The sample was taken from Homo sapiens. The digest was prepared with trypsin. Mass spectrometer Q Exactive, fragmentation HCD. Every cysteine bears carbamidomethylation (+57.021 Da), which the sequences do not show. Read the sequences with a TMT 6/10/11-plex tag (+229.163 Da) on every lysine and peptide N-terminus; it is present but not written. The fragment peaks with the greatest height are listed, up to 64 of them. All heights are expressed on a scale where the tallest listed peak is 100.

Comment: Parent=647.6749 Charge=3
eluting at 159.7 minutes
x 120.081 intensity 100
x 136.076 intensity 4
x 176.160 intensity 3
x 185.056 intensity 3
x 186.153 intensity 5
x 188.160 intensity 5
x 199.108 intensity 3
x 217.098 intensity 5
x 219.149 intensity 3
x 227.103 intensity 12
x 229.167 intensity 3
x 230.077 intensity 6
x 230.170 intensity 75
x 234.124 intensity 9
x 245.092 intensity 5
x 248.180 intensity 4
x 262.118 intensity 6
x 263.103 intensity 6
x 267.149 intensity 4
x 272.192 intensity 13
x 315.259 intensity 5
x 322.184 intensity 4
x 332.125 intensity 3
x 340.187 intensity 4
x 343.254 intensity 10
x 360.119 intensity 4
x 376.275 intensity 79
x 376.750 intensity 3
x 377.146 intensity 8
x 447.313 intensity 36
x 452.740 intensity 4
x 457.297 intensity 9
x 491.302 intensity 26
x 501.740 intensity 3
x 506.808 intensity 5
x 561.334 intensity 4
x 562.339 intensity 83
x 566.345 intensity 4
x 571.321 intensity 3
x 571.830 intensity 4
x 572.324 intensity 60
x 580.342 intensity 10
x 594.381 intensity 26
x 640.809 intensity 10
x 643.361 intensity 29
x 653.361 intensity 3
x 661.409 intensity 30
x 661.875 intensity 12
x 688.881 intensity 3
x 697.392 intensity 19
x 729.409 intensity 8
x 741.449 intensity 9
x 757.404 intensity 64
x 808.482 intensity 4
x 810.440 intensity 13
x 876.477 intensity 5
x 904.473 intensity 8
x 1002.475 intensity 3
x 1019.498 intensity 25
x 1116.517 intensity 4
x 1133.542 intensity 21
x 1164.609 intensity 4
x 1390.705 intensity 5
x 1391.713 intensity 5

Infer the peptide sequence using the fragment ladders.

Charge 3+ and m/z 647.6749 put the neutral mass of the precursor at 1940.003 Da.

y series from the C-terminal end, starting value H2O + H+ (19.018):
y1 376.275: +357.257 = K(+229.16)
y2 491.302: +115.027 = D
y3 562.339: +71.037 = A
y4 661.409: +99.070 = V
y5 808.482: +147.073 = F
Step from the last y ion to MH+: 1132.53 = a gap of unknown composition

We read the b series from the N-terminus, starting from a proton (1.007):
b1 343.254: +342.247 = L/I with the terminal +229.16
b2 457.297: +114.043 = N
b3 572.324: +115.027 = D
b4 643.361: +71.037 = A
b5 757.404: +114.043 = N
b6 904.473: +147.069 = F
b7 1019.498: +115.025 = D
b8 1133.542: +114.044 = N

It matches LNDANFDNFVADK, which is 1940.005 Da by calculation. The mass differences alone cannot distinguish L from I.

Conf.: very strong, 99%
Interpreted peaks: F immonium 120.08 | internal ND 230.08 | cleaved tag 230.17 | internal NF-28 234.12 | internal NF 262.12 | internal FD 263.10 | a1 315.26 | b1 343.25 | y1 376.28 | internal NFD 377.15 | b2 457.30 | y2 491.30 | y3 562.34 | b3 572.32 | b4 643.36 | y4 661.41 | a5 729.41 | b5 757.40 | y5 808.48 | a6 876.48 | b6 904.47 | b7-17 1002.48 | b7 1019.50 | b8-17 1116.52 | b8 1133.54